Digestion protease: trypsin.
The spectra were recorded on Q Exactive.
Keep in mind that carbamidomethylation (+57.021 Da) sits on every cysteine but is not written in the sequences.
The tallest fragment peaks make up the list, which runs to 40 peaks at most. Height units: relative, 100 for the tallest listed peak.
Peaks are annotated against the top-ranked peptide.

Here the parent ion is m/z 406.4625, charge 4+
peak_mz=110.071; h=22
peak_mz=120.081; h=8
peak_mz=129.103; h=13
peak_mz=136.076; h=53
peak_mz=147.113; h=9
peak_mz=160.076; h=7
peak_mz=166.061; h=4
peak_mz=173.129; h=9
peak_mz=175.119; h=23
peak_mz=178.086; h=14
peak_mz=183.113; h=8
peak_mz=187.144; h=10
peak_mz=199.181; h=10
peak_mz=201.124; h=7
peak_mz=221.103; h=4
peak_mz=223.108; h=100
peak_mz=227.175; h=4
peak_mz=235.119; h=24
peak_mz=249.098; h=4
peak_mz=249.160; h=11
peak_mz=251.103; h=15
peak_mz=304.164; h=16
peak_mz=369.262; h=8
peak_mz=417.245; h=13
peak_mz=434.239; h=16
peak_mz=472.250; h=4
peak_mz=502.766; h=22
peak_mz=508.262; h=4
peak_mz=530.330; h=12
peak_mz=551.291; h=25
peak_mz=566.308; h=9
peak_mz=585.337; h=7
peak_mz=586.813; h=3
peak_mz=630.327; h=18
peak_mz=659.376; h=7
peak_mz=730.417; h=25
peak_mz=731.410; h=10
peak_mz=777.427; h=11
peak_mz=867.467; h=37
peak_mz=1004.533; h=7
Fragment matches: {"y1 +R": 175.119, "y2 +E": 304.164, "y3 +L": 417.245, "y4 +L": 530.330, "y5 +E": 659.376, "y6 +A": 730.417, "y7 +H": 867.467, "y7++": 434.239, "y8 +H": 1004.533, "y8++": 502.766, "y9++ +P": 551.291, "y10++ +A": 586.813, "y11++ +S": 630.327, "b2 +SY": 251.103, "a2": 223.108, "internal LS-CO": 173.129, "internal LS-H2O": 183.113, "internal LL-CO": 199.181, "internal LS": 201.124, "internal LL": 227.175, "internal PH": 235.119, "H immonium": 110.071, "Y immonium": 136.076}
Possible sequences:
1. SYLSAPHHAELLER - secure
Modifications: none; Formula: C72H111N21O22; Precursor error: -0.2 ppm; Share of listed intensity explained: 78%; Bond coverage: 12 of 13; Measured neutral mass: 1621.821 Da; Residues whose order the peaks leave open: S1-Y2